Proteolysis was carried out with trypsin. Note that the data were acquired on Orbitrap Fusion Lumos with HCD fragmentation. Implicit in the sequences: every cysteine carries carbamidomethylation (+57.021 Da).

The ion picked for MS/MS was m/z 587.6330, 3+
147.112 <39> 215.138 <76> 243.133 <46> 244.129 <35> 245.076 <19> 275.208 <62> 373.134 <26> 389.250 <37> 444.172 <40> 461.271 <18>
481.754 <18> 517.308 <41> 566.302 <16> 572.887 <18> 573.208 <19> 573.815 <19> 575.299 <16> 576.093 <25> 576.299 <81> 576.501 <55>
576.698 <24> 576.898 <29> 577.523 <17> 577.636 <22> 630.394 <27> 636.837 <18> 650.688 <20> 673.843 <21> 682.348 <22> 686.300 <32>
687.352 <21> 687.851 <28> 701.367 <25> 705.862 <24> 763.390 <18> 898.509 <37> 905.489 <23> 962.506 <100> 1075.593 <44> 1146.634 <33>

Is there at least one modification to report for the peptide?
Yes, the peptide is modified: oxidation on M9 and a diglycine remnant of ubiquitin on K13.

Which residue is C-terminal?
Lysine, written K.

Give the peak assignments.
y(1) = 147.112, a(2) = 215.138, b(2) = 243.133, internal ED = 245.076, internal DEQ = 373.134, y(2) = 389.250, internal DEQA = 444.172, y(7)(2+) = 481.754, y(3) = 517.308, p-64(3+) = 566.302, y(9)(2+) = 573.815, y(4) = 630.394, b(6) = 686.300, y(7)-64 = 898.509, y(6) = 905.489, y(7) = 962.506, y(8) = 1075.593, y(9) = 1146.634

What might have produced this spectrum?
IEDEQALGM[Oxidation]QLQK[GG]K
Assignment confidence: 0.98

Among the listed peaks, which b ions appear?
b2 and b6.

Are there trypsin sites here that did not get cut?
No site was missed.

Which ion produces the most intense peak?
The m/z 962.506 peak is y(7), meaning the last 7 residues (GMQLQKK), charge 1+.

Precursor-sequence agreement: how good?
The theoretical m/z is 587.6331, which gives an error of -0.2 ppm.